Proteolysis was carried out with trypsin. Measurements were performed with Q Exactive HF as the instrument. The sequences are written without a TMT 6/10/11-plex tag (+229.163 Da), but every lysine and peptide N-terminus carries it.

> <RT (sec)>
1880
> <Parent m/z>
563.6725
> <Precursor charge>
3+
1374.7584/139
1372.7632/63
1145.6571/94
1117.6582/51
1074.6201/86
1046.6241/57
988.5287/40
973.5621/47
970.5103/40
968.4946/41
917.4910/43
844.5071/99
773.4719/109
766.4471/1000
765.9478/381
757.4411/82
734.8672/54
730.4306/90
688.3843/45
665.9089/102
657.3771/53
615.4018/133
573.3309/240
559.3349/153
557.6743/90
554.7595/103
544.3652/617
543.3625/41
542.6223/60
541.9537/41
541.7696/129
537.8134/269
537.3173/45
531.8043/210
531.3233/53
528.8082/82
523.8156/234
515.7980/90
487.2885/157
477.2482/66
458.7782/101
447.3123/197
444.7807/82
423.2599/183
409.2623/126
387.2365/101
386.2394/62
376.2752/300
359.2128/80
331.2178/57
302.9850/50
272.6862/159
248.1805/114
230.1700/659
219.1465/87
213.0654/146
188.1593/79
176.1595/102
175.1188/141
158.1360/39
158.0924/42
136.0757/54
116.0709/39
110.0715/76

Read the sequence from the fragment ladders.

Precursor (3+) at m/z 563.6725: neutral mass 1687.996 Da.

The y ions, taken from the C-terminus, build up from water plus a proton (19.018):
y1 376.2752: +357.2574 = K(+229.16)
y2 447.3123: +71.0371 = A
y3 544.3652: +97.0529 = P
y4 615.4018: +71.0366 = A
y6 773.4719: +158.0701 = a gap that may be A + S, or G + T (this step gives no order)
y7 844.5071: +71.0352 = A
The last y ion falls 844.50 short of MH+, which corresponds to an unassigned stretch

With a proton (1.007) as the starting point, the b ladder from the N-terminus reads:
b1 359.2128: +358.2055 = E with the terminal +229.16
b? 973.5621: +614.3493 = an unassigned stretch
b? 1074.6201: +101.0580 = T
b? 1145.6571: +71.0370 = A
Last b -> MH+ - H2O (whole peptide): 525.34 = an unassigned stretch

Across the two ladders, b 359.2128 to the complement of y 844.5071: 486.29 = a gap that may be E + K(+229.16) (this step gives no order)
Across the two ladders, b 973.5621 to the complement of y 773.4719: 57.02 = G

That gives E<gap 486.29>AGTAPAK; these steps do not settle the rest.

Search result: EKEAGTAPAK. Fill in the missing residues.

486.29 Da is K[+229.1629]E, whose residues add up to 486.300.
Whole peptide: calculated 1688.008 Da, measured 1687.996.

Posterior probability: 99%
Peak identities:
376.2752  y1 +K
447.3123  y2 +A
544.3652  y3 +P
272.6862  y3^2
615.4018  y4 +A
773.4719  y6 +GT
387.2365  y6^2
844.5071  y7 +A
665.9089  y9^2 +KE
359.2128  b1 +E
423.2599  b3^2 +KE
458.7782  b4^2 +A
973.5621  b5 +G
487.2885  b5^2
1074.6201  b6 +T
537.8134  b6^2
1145.6571  b7 +A
573.3309  b7^2
657.3771  b9^2 +PA
528.8082  b6-18^2
331.2178  a1
1046.6241  a6
1117.6582  a7
557.6743  p-18^3
230.1700  intact tag